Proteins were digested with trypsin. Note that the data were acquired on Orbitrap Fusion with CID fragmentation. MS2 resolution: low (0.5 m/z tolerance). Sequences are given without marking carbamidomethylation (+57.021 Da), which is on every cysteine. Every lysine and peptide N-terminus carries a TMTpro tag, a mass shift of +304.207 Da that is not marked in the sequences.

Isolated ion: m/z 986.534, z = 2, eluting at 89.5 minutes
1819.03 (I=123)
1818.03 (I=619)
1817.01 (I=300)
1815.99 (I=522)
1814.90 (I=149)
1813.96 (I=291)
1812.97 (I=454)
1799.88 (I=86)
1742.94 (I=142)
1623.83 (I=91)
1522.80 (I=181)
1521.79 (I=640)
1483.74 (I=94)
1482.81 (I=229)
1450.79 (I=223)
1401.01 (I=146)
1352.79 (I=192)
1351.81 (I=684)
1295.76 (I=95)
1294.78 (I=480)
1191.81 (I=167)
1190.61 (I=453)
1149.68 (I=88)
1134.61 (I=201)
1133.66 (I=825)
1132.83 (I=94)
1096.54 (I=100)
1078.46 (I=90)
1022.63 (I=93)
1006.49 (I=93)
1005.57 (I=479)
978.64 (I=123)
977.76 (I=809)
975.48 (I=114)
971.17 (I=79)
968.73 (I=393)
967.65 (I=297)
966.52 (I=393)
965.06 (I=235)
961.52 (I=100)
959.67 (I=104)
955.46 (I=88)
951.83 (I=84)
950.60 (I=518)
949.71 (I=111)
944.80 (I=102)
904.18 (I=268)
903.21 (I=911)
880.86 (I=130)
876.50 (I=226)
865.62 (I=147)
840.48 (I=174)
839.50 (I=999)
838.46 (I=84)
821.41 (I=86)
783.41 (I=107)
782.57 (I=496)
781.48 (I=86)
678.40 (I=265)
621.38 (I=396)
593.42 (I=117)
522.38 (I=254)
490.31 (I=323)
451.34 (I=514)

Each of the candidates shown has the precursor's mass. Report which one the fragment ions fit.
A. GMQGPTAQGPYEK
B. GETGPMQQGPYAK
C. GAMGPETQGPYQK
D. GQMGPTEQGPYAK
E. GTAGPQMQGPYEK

(D)
Count of matched b and y ions: 10 for A, 10 for B, 6 for C, 18 for D and 4 for E.

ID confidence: 0.99
Peaks accounted for: y1 = 451.34 | y2 = 522.38 | y4 = 782.57 | y5 = 839.50 | y6 = 967.65 | y7 = 1096.54 | y9 = 1294.78 | y10 = 1351.81 | y11 = 1482.81 | b2 = 490.31 | b3 = 621.38 | b4 = 678.40 | b6 = 876.50 | b7 = 1005.57 | b8 = 1133.66 | b9 = 1190.61 | b11 = 1450.79 | b12 = 1521.79 | y6-NH3 = 950.60 | a3 = 593.42 | parent-H2O²⁺ = 977.76 | y4 13C = 783.41 | y5 13C = 840.48 | b7 13C = 1006.49 | b8 13C = 1134.61 | y9 13C = 1295.76 | y10 13C = 1352.79 | y11 13C = 1483.74 | b12 13C = 1522.80